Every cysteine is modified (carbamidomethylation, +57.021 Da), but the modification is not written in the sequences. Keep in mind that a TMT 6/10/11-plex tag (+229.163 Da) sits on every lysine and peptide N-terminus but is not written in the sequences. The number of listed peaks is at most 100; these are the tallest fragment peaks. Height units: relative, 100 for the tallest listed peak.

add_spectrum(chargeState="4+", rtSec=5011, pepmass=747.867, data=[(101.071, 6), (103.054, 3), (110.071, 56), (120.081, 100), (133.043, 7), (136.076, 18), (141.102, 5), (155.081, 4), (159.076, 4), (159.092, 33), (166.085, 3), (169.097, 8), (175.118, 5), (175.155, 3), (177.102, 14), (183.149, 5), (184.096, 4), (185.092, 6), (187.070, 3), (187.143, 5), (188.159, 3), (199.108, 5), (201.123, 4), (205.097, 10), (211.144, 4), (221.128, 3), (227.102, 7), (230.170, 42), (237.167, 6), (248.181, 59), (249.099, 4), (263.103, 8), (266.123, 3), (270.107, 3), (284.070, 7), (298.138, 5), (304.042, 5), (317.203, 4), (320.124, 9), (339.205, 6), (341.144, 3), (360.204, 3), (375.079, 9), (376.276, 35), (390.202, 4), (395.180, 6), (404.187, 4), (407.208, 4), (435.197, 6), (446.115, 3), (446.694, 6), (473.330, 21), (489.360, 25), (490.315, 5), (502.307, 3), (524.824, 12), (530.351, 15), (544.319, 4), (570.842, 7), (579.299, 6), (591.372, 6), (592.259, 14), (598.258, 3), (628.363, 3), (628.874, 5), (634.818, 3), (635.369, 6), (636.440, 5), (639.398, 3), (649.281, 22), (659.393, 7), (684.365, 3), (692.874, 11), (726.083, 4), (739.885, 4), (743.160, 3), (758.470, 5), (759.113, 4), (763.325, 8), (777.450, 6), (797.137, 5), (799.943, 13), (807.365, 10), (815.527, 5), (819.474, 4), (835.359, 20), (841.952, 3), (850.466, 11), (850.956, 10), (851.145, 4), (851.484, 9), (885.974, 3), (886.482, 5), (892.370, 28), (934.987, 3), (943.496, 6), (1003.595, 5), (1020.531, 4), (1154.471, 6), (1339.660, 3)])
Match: CSDGWGFDATTLDEHGNM[+15.9949]LFLK
Conf.: 0.90
Other possibilities: none found
Elemental formula: C126[13C]8H200N30[15N]2O41S2
Theoretical neutral mass: 2987.4199 Da
Bond coverage: 8 of 21
Organism: Bos taurus
Stretches of unproven order: S2-D3, F7-D8, A9-F20
Identified fragments: 110.071 imm(H) | 120.081 imm(F) | 133.043 imm(C(cam)) | 159.092 imm(W) | 230.170 intact tag | 320.124 int(GFD) | 376.276 y1 | 390.202 b1 | 489.360 y2 | 592.259 b3 | 649.281 b4 | 807.365 a5 | 835.359 b5 | 892.370 b6 | 1154.471 b8

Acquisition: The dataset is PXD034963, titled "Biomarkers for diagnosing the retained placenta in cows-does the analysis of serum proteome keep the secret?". The sample was taken from Bos taurus. The protein sample was treated with trypsin for digestion. The instrument in this experiment was Q Exactive.